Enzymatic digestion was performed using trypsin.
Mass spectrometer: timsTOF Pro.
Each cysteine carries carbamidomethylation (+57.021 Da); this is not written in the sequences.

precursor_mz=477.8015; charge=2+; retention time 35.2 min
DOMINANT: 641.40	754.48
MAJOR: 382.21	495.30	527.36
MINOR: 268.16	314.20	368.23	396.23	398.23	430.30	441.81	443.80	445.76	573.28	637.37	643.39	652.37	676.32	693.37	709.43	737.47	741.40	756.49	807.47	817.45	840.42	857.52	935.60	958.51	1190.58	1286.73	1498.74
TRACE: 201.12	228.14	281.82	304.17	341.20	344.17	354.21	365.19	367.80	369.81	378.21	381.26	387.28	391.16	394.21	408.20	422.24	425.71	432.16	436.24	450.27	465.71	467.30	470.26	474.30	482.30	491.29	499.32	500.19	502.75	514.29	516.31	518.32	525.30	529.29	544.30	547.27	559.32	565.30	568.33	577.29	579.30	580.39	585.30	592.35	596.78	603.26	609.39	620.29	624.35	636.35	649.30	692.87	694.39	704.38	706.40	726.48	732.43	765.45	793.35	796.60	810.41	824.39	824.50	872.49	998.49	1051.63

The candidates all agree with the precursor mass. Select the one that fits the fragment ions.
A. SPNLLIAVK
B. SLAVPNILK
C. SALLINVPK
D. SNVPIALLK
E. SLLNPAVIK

The peptide is SLLNPAVIK (E). b and y ions matched in the spectrum: 3 for A, 2 for B, 0 for C, 0 for D and 7 for E.

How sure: 0.98
Fragment annotation:
201.12: b2
314.20: b3
382.21: int NPAV
396.23: int LNPA
430.30: y4
525.30: b5
527.36: y5
641.40: y6
754.48: y7